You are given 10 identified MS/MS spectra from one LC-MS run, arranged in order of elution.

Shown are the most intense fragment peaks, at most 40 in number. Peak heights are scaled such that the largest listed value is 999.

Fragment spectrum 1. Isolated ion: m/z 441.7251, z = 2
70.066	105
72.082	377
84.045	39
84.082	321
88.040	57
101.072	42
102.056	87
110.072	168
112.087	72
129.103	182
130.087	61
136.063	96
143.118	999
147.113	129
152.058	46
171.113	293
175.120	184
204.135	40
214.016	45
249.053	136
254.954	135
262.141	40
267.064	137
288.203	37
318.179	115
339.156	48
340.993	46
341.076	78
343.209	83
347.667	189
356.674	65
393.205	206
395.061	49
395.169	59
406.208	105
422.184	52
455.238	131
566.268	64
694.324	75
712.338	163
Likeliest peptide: AVEQHNGK
Confidence: secure, 99%
Mass error: +0.1 ppm; Share of listed intensity explained: 69%; Source protein: Thioredoxin domain-containing protein 17 (TXNDC17, Q9BRA2); Observed mass: 881.436 Da
Explained peaks: [(143.118, "a2"), (72.082, "V immonium"), (84.082, "K-NH3 immonium"), (171.113, "b2"), (347.667, "y6-H2O(2+)"), (129.103, "y1-H2O"), (110.072, "H immonium"), (712.338, "y6"), (455.238, "y4"), (147.113, "y1"), (318.179, "y3"), (406.208, "y7(2+)"), (102.056, "E immonium"), (694.324, "y6-H2O"), (356.674, "y6(2+)"), (566.268, "y5-NH3"), (130.087, "y1-NH3"), (395.169, "internal EQH"), (101.072, "Q immonium"), (204.135, "y2"), (84.045, "E-H2O immonium")]

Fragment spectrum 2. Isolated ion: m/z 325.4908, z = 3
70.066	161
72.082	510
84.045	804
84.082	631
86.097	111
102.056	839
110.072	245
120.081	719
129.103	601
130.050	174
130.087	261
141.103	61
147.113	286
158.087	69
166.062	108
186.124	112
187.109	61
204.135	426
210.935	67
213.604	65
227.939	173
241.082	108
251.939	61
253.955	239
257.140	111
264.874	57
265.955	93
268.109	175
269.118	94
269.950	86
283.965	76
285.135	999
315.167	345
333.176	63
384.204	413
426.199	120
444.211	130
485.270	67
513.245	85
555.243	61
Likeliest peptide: FHVEEEGK
Confidence: secure, 99%
Mass error: +0.1 ppm; Share of listed intensity explained: 78%; Observed mass: 973.451 Da
Explained peaks: [(285.135, "b2"), (102.056, "E immonium"), (84.045, "E-H2O immonium"), (120.081, "F immonium"), (84.082, "K-NH3 immonium"), (129.103, "y1-H2O"), (72.082, "V immonium"), (204.135, "y2"), (384.204, "b3"), (315.167, "y3-H2O"), (147.113, "y1"), (130.087, "y1-NH3"), (110.072, "H immonium"), (444.211, "y4-H2O"), (186.124, "y2-H2O"), (257.140, "a2"), (513.245, "b4"), (158.087, "y3-H2O(2+)"), (333.176, "y3"), (187.109, "y2-NH3")]

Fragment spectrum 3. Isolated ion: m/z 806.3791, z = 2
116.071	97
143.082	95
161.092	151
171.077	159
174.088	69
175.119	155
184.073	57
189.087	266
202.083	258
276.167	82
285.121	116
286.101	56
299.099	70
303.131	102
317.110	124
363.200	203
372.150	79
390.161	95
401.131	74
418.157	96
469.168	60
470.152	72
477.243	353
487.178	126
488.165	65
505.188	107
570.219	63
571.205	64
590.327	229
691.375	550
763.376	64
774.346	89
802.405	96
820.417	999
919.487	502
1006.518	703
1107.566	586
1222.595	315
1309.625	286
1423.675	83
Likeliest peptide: STNSDTSVETLNSTR
Confidence: secure, 99%
Mass error: +3.3 ppm; Share of listed intensity explained: 91%; Source protein: Rho GTPase-activating protein 15 (ARHGAP15, Q53QZ3); Observed mass: 1610.744 Da
Explained peaks: [(820.417, "y7"), (1006.518, "y9"), (1107.566, "y10"), (691.375, "y6"), (919.487, "y8"), (477.243, "y4"), (1222.595, "y11"), (1309.625, "y12"), (189.087, "b2"), (202.083, "internal NS"), (590.327, "y5"), (363.200, "y3"), (171.077, "b2-H2O"), (175.119, "y1"), (161.092, "a2"), (487.178, "b5-H2O"), (317.110, "internal NSD"), (285.121, "b3-H2O"), (505.188, "b5"), (303.131, "b3"), (418.157, "internal TNSD"), (802.405, "y7-H2O"), (390.161, "b4"), (1423.675, "y13"), (276.167, "y2"), (372.150, "b4-H2O"), (299.099, "internal NSD-H2O"), (174.088, "internal NS-CO"), (488.165, "b5-NH3"), (184.073, "internal NS-H2O"), (286.101, "b3-NH3")]

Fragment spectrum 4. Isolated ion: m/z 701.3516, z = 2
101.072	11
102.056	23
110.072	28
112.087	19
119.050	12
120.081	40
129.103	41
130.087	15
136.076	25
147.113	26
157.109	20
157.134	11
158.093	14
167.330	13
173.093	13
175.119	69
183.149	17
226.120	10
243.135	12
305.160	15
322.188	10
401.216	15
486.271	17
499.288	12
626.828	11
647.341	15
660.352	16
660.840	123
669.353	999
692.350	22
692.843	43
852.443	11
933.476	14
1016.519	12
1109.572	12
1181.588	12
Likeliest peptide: RISEQFTAM[+15.9949]FR
Confidence: probable, 90%
Mass error: +1.1 ppm; Share of listed intensity explained: 75%; Observed mass: 1400.689 Da
Explained peaks: [(669.353, "precursor-CH4SO(2+)"), (175.119, "y1"), (692.843, "precursor-NH3(2+)"), (120.081, "F immonium"), (102.056, "E immonium"), (692.350, "precursor-H2O(2+)"), (157.109, "y1-H2O"), (112.087, "R-NH3 immonium"), (486.271, "b4"), (305.160, "y2-NH3"), (933.476, "b8"), (158.093, "y1-NH3"), (1016.519, "b9-CH4SO"), (1181.588, "y10-CH4SO"), (101.072, "Q immonium"), (322.188, "y2")]

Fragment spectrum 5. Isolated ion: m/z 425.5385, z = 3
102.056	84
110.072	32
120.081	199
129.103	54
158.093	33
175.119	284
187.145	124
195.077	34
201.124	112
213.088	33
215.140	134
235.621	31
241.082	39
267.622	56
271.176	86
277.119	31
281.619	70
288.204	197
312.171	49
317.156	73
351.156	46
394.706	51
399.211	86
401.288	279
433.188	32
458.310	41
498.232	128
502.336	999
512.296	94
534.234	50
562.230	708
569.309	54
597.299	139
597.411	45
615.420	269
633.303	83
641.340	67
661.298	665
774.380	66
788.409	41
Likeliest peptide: EEDLFELSHR
Confidence: secure, 99%
Mass error: -0.2 ppm; Share of listed intensity explained: 19%; Source protein: Protein diaphanous homolog 3 (DIAPH3, Q9NSV4); Observed mass: 1273.594 Da
Explained peaks: [(175.119, "y1"), (120.081, "F immonium"), (512.296, "y4"), (399.211, "y3"), (102.056, "a1"), (641.340, "y5"), (394.706, "y6(2+)"), (312.171, "y5-H2O(2+)"), (788.409, "y6"), (241.082, "b2-H2O"), (158.093, "y1-NH3"), (110.072, "H immonium")]
Likely also present: M[+15.9949]REEVITLIR (3+), giving y2 288.204, y3 401.288, b3 433.188, y4 502.336, b4 562.230, y5 615.420, b5 661.298, b6 774.380

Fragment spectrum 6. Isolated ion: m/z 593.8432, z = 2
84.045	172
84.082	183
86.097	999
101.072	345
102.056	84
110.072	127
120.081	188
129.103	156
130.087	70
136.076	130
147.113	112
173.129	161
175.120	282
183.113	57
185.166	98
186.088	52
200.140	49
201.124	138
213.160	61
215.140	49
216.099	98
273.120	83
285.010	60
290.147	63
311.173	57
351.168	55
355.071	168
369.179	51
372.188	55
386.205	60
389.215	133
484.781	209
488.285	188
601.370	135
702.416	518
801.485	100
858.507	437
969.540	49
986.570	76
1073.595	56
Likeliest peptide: LSQGVTLVVDR
Confidence: secure, 99%
Mass error: +0.1 ppm; Share of listed intensity explained: 78%; Source protein: Thymidylate kinase (DTYMK, P23919); Observed mass: 1185.672 Da
Explained peaks: [(86.097, "L/I immonium"), (702.416, "y6"), (858.507, "y8"), (101.072, "Q immonium"), (175.120, "y1"), (484.781, "y9-H2O(2+)"), (488.285, "y4"), (84.045, "Q-NH3 immonium"), (173.129, "a2"), (201.124, "b2"), (601.370, "y5"), (389.215, "y3"), (801.485, "y7"), (185.166, "internal LV-CO"), (216.099, "internal SQ"), (273.120, "y2-NH3"), (986.570, "y9"), (290.147, "y2"), (213.160, "internal LV"), (386.205, "b4"), (183.113, "b2-H2O"), (311.173, "b3-H2O"), (1073.595, "y10"), (372.188, "y3-NH3"), (186.088, "internal QG"), (369.179, "b4-NH3"), (969.540, "y9-NH3"), (215.140, "internal TL")]

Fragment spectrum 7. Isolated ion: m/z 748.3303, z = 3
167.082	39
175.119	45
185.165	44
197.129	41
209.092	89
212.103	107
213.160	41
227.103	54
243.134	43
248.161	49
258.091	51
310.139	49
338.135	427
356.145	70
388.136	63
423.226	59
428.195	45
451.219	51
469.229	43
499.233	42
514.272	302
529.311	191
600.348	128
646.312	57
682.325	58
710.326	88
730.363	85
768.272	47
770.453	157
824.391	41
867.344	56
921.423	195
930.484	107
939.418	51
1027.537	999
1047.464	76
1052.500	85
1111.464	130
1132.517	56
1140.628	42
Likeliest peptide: ERYNFPNPNPFVEDDM[+15.9949]DK
Confidence: probable, 90%
Mass error: +2.4 ppm; Share of listed intensity explained: 15%; Source protein: Eukaryotic translation initiation factor 3 subunit D (EIF3D, O15371); Observed mass: 2241.969 Da
Explained peaks: [(921.423, "b7"), (1111.464, "y9"), (710.326, "b5"), (1047.464, "y9-CH4SO"), (867.344, "y7"), (1132.517, "b9"), (768.272, "y6")]
Likely also present: EPELPC[+57.0215]GLAPAVSR (2+), giving y1 175.119, b2 227.103, b3 356.145, b4 469.229, y5 529.311, y6 600.348, y8 770.453, y9 930.484, y10 1027.537, y11 1140.628

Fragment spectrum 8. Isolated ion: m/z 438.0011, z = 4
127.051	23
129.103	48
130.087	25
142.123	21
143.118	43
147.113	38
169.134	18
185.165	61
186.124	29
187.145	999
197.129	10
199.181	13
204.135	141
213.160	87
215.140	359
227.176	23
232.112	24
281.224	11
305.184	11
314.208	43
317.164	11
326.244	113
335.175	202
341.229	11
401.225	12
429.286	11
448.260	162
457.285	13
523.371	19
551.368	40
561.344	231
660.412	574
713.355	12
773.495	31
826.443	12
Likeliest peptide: LRAPIIC[+57.0215]VLGHVDTGK
Confidence: probable, 90%
Mass error: -0.8 ppm; Share of listed intensity explained: 11%; Source protein: Eukaryotic translation initiation factor 5B (EIF5B, O60841); Observed mass: 1747.975 Da
Explained peaks: [(204.135, "y2"), (129.103, "y1-H2O"), (551.368, "b5"), (147.113, "y1"), (186.124, "y2-H2O"), (130.087, "y1-NH3"), (523.371, "a5"), (826.443, "y8"), (713.355, "y7"), (305.184, "y3"), (341.229, "b3")]
Likely also present: TLVLLMGK (2+), giving b2 215.140, b3 314.208, y3 335.175, y4 448.260, y5 561.344, y6 660.412, y7 773.495

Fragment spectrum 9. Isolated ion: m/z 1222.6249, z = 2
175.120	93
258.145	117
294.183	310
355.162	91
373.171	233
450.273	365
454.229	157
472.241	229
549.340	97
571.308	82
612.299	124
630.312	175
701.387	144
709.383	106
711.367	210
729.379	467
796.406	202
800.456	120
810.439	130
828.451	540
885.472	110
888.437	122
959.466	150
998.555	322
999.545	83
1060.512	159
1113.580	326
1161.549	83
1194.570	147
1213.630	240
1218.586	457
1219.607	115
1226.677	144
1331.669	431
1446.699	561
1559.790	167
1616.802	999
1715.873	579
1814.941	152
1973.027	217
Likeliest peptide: KEDVGTVVGIDLGTTYSC[+57.0215]VGVFK
Confidence: secure, 99%
Mass error: +2.0 ppm; Share of listed intensity explained: 91%; Source protein: Endoplasmic reticulum chaperone BiP (HSPA5, P11021); Observed mass: 2443.235 Da
Explained peaks: [(1616.802, "y15"), (1715.873, "y16"), (1446.699, "y13"), (828.451, "b8"), (729.379, "b7"), (1218.586, "y11"), (1331.669, "y12"), (450.273, "y4"), (1113.580, "b11"), (998.555, "b10"), (294.183, "y2"), (1213.630, "precursor-H2O(2+)"), (373.171, "b3"), (472.241, "b4"), (1973.027, "y19"), (711.367, "b7-H2O"), (796.406, "y7"), (630.312, "b6"), (1559.790, "y14"), (1060.512, "y9"), (454.229, "b4-H2O"), (1814.941, "y17"), (959.466, "y8"), (701.387, "a7"), (1226.677, "b12"), (810.439, "b8-H2O"), (612.299, "b6-H2O"), (800.456, "a8"), (258.145, "b2"), (885.472, "b9"), (549.340, "y5"), (355.162, "b3-H2O")]

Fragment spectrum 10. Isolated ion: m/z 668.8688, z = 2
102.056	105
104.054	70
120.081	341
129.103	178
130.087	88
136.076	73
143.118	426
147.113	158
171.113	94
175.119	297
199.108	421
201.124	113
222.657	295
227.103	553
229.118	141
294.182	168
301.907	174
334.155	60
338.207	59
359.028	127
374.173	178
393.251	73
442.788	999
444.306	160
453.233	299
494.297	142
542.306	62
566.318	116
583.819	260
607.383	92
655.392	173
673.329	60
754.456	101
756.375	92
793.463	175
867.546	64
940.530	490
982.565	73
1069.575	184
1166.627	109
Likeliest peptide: GIPEFWLTVFK
Confidence: secure, 99%
Mass error: +0.3 ppm; Share of listed intensity explained: 42%; Source protein: Nucleosome assembly protein 1-like 1 (NAP1L1, P55209); Observed mass: 1335.723 Da
Explained peaks: [(940.530, "y7"), (143.118, "a2"), (120.081, "F immonium"), (583.819, "y9(2+)"), (1069.575, "y8"), (129.103, "y1-H2O"), (374.173, "internal PEF"), (793.463, "y6"), (294.182, "y2"), (147.113, "y1"), (494.297, "y4"), (1166.627, "y9"), (102.056, "E immonium"), (171.113, "b2"), (607.383, "y5"), (130.087, "y1-NH3"), (393.251, "y3")]

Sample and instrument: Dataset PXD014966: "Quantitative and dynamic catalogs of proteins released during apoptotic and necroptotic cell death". Organism: Homo sapiens. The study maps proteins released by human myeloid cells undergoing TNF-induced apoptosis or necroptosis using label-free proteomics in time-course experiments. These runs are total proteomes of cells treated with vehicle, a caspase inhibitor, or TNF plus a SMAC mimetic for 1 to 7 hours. The sample: time: 7 h; method: label-free. Digestion was done with trypsin. For these spectra the fragmentation method was HCD.